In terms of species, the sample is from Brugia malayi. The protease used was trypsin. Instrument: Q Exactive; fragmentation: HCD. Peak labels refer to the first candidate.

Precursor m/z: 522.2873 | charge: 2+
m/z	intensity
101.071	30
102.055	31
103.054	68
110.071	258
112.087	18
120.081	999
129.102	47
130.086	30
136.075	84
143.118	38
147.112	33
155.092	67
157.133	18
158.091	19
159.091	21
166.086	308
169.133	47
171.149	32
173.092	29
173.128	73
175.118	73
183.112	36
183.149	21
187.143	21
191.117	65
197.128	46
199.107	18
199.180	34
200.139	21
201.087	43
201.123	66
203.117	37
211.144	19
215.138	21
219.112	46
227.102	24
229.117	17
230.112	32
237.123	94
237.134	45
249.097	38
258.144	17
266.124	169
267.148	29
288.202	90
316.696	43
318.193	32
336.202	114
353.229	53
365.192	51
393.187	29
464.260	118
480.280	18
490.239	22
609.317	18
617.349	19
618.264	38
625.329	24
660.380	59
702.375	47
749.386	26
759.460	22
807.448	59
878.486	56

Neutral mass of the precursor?
Result 1042.560 Da; calc: (m/z − 1.00728) × 2.

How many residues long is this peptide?
9 amino acid residues.

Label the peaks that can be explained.
120.08 F immonium, 166.09 y1, 110.07 H immonium, 266.12 internal-HQ, 464.26 b4, 336.20 b3, 237.12 y2, 807.45 b7, 660.38 b6, 878.49 b8, 365.19 internal-VHQ, 169.13 internal-PV-CO, 219.11 y2-H2O, 197.13 internal-PV, 237.13 internal-VH, 171.15 a2, 318.19 b3-H2O, 101.07 Q immonium

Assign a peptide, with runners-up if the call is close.
VVHQPVFAF
Confidence in the match: high, 98%

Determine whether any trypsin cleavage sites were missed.
None.